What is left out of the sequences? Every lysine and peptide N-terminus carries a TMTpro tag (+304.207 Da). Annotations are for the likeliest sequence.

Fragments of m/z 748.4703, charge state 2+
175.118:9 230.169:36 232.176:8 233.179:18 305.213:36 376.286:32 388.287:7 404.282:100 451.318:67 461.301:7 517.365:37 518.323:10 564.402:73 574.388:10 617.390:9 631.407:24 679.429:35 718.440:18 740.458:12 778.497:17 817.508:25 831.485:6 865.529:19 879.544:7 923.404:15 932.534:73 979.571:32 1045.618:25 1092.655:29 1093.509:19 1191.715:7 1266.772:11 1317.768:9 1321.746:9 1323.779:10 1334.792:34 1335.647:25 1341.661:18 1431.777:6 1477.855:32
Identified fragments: y1 +K (451.318) | y2 +I (564.402) | y3 +D (679.429) | y4 +V (778.497) | y5 +S (865.529) | y6 +N (979.571) | y7 +I (1092.655) | b1 +V (404.282) | b2 +I (517.365) | b3 +N (631.407) | b4 +S (718.440) | b5 +V (817.508) | b6 +D (932.534) | b7 +I (1045.618) | a1 (376.286) | whole tag (305.213)
First choice: VINSVDIK [high]
PTMs: only the fixed ones
Formula: C55[13C]14H120N12[15N]4O19
Theoretical neutral mass: 1494.9267 Da
Bonds covered: 7 of 7
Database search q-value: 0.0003

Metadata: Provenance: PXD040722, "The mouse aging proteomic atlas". Taxonomy: Mus musculus. The sample: strain: C57BL/6J; genotype: wild type; mixed in run: ages 6, 15, 24 and 30 months. Digestion protease: trypsin. Run on Orbitrap Fusion Lumos.